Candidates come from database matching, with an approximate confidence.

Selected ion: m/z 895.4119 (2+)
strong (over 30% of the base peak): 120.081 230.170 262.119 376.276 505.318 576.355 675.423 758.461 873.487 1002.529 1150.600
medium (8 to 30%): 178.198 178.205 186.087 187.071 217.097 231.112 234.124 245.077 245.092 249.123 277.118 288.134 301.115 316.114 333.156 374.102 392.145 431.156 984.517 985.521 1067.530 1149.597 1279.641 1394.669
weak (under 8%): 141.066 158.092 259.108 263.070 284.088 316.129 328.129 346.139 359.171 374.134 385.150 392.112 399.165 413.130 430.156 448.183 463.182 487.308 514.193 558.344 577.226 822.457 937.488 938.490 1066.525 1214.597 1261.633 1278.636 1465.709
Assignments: 576.355 y3, 120.081 imm. F, 376.276 y1, 505.318 y2, 262.119 b2, 230.170 cleaved tag, 873.487 y6-CH4SO, 758.461 y5-CH4SO, 675.423 y4, 1002.529 y7-CH4SO, 1149.597 y8-CH4SO, 392.145 internal DEF, 186.087 internal NA, 245.092 b2-NH3, 245.077 internal DE, 187.071 internal AD, 277.118 internal EF, 249.123 internal EF-CO, 374.102 internal EDM[+15.9949]-H2O, 316.114 internal ADE, 431.156 b4-NH3, 301.115 internal NAD, 1067.530 y7 M+1, 234.124 a2, 333.156 b3, 448.183 b4, 1066.525 y7, 430.156 internal NADE, 487.308 y2-H2O, 259.108 internal EF-H2O, 316.129 b3-NH3, 822.457 y5, 263.070 internal DM[+15.9949], 937.488 y6, 158.092 internal NA-CO, 1278.636 y9-CH4SO, 392.112 internal EDM[+15.9949], 558.344 y3-H2O, 577.226 b5, 463.182 internal ADEF, 374.134 internal DEF-H2O
Candidate: FNADEFEDM[+15.9949]VAEK[+229.1629]
Match probability: 99%
Other possibilities: none
Chemical formula: C75[13C]4H117N16[15N]O28S | Calculated monoisotopic mass: 1788.8079 Da | Precursor mass error: +0.7 ppm | Share of listed intensity explained: 79% | Bonds covered: 11 of 12 | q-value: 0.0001 | Precursor neutral mass: 1788.809 Da | Order taken from the database: F1-N2

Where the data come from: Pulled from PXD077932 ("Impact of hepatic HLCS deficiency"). Derived from Mus musculus. Sample details: run type: fraction series; material: liver; genotype: Hlcs floxed; time: 24 h fasted; tmt mix: eGFP-injected control and iCre-injected Hlcs liver knockout; fraction: 2. Protein digestion was performed with trypsin. Tandem mass spectra were obtained on Orbitrap Fusion Lumos by means of HCD fragmentation.